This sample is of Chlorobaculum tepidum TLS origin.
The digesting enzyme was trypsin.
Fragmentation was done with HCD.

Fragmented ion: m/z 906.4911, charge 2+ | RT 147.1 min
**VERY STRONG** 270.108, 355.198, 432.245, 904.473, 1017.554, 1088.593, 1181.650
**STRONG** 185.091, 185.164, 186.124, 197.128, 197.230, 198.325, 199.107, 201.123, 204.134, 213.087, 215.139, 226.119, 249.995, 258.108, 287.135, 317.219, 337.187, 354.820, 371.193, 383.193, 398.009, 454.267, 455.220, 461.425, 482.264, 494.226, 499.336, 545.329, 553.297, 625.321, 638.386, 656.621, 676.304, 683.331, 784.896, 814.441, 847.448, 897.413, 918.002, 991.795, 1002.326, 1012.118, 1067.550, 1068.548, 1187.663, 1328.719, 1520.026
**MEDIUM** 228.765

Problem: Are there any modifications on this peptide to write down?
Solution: No, none.

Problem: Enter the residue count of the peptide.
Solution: The peptide has 19 residues.

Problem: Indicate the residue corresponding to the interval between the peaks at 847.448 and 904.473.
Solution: The gap is 57.025, which matches glycine (G), residue mass 57.021.

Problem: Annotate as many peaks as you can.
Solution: [(204.134, "y2"), (317.219, "y3"), (432.245, "y4"), (545.329, "y5"), (847.448, "y9"), (904.473, "y10"), (1017.554, "y11"), (1088.593, "y12"), (1187.663, "y13"), (625.321, "b6"), (186.124, "y2-H2O"), (494.226, "b5-H2O"), (215.139, "a2"), (270.108, "int. PDG"), (383.193, "int. LPDG"), (482.264, "int. PDGLV"), (553.297, "int. PDGLVA")]

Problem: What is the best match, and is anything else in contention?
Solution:
* ELPDGLVAIGGGSTIDLGK	0.99

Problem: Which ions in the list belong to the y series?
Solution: y2, y3, y4, y5, y9, y10, y11, y12 and y13.

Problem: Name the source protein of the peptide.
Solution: Alcohol dehydrogenase, iron-containing (CT1152, Q8KDA2), residues 85 to 103.